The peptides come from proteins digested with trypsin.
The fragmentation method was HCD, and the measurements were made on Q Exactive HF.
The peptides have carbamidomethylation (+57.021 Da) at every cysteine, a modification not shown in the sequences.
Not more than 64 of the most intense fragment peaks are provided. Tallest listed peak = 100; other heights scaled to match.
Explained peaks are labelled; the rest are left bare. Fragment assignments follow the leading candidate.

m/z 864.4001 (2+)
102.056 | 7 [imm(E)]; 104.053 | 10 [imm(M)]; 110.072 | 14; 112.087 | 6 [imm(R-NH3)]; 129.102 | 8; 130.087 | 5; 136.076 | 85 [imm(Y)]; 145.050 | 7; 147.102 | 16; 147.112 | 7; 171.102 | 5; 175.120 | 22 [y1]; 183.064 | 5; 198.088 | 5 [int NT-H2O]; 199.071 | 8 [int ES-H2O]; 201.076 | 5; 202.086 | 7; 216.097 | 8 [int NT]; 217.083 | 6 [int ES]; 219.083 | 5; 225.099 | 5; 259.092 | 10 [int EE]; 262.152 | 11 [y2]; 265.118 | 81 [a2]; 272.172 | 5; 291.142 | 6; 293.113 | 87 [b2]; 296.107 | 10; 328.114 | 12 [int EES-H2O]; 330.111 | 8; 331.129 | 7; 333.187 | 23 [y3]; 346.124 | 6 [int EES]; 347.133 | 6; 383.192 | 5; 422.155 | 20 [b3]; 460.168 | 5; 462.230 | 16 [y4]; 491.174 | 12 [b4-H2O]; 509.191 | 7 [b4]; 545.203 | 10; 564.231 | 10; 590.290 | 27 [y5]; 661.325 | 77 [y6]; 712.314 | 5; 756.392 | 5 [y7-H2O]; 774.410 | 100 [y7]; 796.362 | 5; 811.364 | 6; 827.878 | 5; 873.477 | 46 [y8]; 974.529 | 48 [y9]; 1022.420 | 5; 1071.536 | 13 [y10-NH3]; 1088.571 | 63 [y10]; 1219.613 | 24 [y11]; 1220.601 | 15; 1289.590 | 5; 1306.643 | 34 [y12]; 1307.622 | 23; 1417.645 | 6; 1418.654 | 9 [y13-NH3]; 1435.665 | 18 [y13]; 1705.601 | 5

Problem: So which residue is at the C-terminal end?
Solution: R = arginine.

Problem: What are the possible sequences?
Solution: YEESMNTVLAQEASR (0.99)